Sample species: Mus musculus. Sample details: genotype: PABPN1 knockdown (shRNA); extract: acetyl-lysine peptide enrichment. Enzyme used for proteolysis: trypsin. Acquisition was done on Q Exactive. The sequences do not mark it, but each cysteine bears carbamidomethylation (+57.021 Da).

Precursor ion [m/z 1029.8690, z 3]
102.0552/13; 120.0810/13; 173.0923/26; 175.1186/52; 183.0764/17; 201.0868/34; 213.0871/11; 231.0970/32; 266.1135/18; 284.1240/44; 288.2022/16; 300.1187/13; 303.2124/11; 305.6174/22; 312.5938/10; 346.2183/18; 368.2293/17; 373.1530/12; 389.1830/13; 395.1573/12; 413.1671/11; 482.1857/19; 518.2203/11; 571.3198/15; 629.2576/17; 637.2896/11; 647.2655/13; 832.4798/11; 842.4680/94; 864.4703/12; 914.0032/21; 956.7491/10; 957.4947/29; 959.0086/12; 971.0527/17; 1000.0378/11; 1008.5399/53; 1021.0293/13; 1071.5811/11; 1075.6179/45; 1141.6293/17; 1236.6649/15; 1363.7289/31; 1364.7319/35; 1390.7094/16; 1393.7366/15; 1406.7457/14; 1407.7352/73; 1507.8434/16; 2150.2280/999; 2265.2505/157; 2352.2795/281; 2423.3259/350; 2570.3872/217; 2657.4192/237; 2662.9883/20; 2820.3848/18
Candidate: EATESFASDPILYRPVAVALDTK(ac)GPEIR - confident
Molecular formula: C138H219N35O45; Source protein: Pyruvate kinase PKM (Pkm, P52480); Protein's organism: Mus musculus; Neutral mass: 3086.585 Da
Interpreted peaks: 175.1186 (y1+ +R), 288.2022 (y2+ +I), 571.3198 (y5+ +GPE), 842.4680 (y7+ +TK(ac)), 957.4947 (y8+ +D), 1141.6293 (y10+ +AL), 1507.8434 (y14+), 832.4798 (y15++ +R), 914.0032 (y16++ +Y), 2150.2280 (y19+ +PIL), 1075.6179 (y19++), 2265.2505 (y20+ +D), 2352.2795 (y21+ +S), 2423.3259 (y22+ +A), 2570.3872 (y23+ +F), 2657.4192 (y24+ +S), 1393.7366 (y25++ +E), 201.0868 (b2+ +EA), 183.0764 (b2-H2O+), 284.1240 (b3-H2O+), 413.1671 (b4-H2O+), 647.2655 (b6-H2O+), 102.0552 (a1+), 173.0923 (a2+), 213.0871 (int DP), 231.0970 (int TE), 300.1187 (int SDP), 120.0810 (Imm-F)